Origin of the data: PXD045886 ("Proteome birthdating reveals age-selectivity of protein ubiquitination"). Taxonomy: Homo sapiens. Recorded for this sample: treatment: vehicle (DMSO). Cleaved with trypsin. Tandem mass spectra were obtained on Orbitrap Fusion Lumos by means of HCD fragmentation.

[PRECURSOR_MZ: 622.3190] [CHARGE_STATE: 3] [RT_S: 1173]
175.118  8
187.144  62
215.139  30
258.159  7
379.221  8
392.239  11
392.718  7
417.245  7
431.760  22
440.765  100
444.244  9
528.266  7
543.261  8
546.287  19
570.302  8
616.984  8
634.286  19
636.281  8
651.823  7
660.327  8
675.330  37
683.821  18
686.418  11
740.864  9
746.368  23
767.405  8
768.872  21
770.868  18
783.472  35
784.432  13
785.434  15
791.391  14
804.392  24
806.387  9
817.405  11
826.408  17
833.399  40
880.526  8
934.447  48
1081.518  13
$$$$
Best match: TLNK[GG]NVFTSAEELER
Chance of being right: 99%
Modified residues: a diglycine remnant of ubiquitin on K4
Explained intensity: 45%
Protein match: Protein eva-1 homolog A (EVA1A, Q9H8M9)
Organism: Homo sapiens
Precursor neutral mass: 1863.935 Da
Stretches of unproven order: T1-L2, N3-V6, L13-E14
Interpreted peaks:
* 175.118 = y1
* 187.144 = a2
* 215.139 = b2
* 392.718 = b6++
* 417.245 = y3
* 546.287 = y4
* 570.302 = internal NK[GG]NV
* 651.823 = b11-NH3++
* 660.327 = b11++
* 675.330 = y5
* 746.368 = y6
* 767.405 = b6-NH3
* 784.432 = b6
* 833.399 = y7
* 934.447 = y8
* 1081.518 = y9